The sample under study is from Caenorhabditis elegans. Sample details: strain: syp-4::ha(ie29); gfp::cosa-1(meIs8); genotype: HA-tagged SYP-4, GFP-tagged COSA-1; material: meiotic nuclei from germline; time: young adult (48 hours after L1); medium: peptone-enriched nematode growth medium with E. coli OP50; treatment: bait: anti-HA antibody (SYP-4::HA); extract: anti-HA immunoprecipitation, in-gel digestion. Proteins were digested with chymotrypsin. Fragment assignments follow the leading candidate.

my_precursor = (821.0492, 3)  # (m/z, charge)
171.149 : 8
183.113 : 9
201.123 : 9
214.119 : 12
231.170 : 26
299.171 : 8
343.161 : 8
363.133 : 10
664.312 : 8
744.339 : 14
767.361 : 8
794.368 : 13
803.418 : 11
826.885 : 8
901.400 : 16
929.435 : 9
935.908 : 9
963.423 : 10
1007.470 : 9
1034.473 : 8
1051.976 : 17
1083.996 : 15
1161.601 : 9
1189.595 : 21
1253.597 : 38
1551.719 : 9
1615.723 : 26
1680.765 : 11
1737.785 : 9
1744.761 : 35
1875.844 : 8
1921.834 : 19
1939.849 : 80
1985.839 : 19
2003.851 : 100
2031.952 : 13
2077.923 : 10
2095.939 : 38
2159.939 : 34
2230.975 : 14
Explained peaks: [(2003.851, "b17"), (1939.849, "b17-CH4SO"), (2095.939, "b19-CH4SO"), (1253.597, "b10"), (1744.761, "b14"), (2159.939, "b19"), (1615.723, "b13"), (231.170, "y2"), (1189.595, "b10-CH4SO"), (1985.839, "b17-H2O"), (901.400, "b15 2+"), (2230.975, "b20"), (744.339, "b12 2+"), (214.119, "b2"), (1680.765, "b14-CH4SO"), (363.133, "int. SM(ox)Q"), (963.423, "b8-CH4SO"), (935.908, "b16-H2O 2+"), (183.113, "int. IS-H2O"), (201.123, "int. IS"), (1551.719, "b13-CH4SO"), (1737.785, "b15-CH4SO"), (343.161, "b3")]
Likeliest peptide: VNEEDHM(ox)RIISM(ox)QEGSDVGAVL [0.99]
Error: -0.1 ppm
Explained intensity: 75%
Backbone bonds with an ion: 10 of 21
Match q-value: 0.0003
Observed mass: 2460.126 Da
Stretches of unproven order: V1-N2, E4-I10, S11-M12, S16-D17, V18-G19, V21-L22